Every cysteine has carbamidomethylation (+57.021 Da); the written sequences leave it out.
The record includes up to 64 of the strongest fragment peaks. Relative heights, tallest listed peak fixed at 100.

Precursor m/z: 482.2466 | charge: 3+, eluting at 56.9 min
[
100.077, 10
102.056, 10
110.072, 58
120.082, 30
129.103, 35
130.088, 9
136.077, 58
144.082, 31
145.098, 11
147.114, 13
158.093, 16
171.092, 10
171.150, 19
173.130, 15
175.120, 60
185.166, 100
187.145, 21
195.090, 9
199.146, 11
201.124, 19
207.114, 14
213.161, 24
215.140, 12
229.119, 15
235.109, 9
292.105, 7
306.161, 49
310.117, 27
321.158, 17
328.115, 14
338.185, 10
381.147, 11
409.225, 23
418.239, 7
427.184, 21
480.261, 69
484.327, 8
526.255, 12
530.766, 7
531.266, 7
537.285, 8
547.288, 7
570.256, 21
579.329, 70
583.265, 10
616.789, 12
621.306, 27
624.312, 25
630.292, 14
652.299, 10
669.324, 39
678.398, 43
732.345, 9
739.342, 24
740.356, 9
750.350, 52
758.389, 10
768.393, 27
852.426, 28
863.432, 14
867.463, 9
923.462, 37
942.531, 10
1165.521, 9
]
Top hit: LVN[Deamidated]GHALDSSFQR (95%)
Molecular formula: C62H97N19O21 | Explained intensity: 32% | Backbone bonds with an ion: 8 of 12 | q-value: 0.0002 | Order not shown by the fragments: L1-V2, N3-G4, S10-Q12
Ions assigned:
- 110.072: imm H
- 120.082: imm F
- 158.093: y1-NH3
- 175.120: y1
- 185.166: a2
- 213.161: b2
- 310.117: int N[Deamidated]GH
- 530.766: y9++
- 531.266: y9++ M+1
- 537.285: y4
- 616.789: y11++
- 624.312: y5
- 739.342: y6
- 852.426: y7
- 923.462: y8

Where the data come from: The specimen is from Candida albicans. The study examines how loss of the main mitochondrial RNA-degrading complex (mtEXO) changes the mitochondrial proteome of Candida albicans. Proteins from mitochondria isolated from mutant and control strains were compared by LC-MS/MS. Sample conditions: material: isolated mitochondria; extract: FASP trypsin digest. Cleaved with trypsin. Acquisition details: instrument LTQ Orbitrap Elite, fragmentation HCD.